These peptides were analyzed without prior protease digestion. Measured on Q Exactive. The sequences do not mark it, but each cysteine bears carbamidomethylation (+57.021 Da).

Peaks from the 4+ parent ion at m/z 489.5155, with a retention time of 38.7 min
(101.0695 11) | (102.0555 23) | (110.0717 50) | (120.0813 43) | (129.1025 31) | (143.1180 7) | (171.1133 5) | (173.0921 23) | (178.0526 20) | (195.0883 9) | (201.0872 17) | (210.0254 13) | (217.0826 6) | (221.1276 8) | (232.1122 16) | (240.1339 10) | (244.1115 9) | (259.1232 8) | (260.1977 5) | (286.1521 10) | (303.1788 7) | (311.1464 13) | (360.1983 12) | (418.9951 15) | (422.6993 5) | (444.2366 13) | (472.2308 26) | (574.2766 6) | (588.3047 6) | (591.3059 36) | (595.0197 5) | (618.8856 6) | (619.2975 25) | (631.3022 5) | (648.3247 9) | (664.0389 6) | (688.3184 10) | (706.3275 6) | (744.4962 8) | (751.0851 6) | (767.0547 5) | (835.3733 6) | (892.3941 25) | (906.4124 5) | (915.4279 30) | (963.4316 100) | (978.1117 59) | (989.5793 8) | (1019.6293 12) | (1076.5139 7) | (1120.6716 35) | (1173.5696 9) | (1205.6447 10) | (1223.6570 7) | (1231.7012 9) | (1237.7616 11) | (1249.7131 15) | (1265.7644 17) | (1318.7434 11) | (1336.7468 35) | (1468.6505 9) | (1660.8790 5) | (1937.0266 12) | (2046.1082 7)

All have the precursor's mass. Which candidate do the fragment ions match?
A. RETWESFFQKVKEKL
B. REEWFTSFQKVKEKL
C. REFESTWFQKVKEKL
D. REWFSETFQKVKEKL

D, which is REWFSETFQKVKEKL.

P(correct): 99%
Identified fragments: 120.0813 imm. F | 591.3059 a(4) | 1120.6716 y(9) | 1336.7468 y(11) | 472.2308 b(3) | 619.2975 b(4) | 102.0555 imm. E | 1249.7131 y(10) | 444.2366 a(3) | 1019.6293 y(8) | 101.0695 imm. Q | 1318.7434 y(11)-H2O | 286.1521 b(2) | 688.3184 b(5)-H2O | 1231.7012 y(10)-H2O | 744.4962 y(6) | 835.3733 b(6) | 706.3275 b(5) | 260.1977 y(2)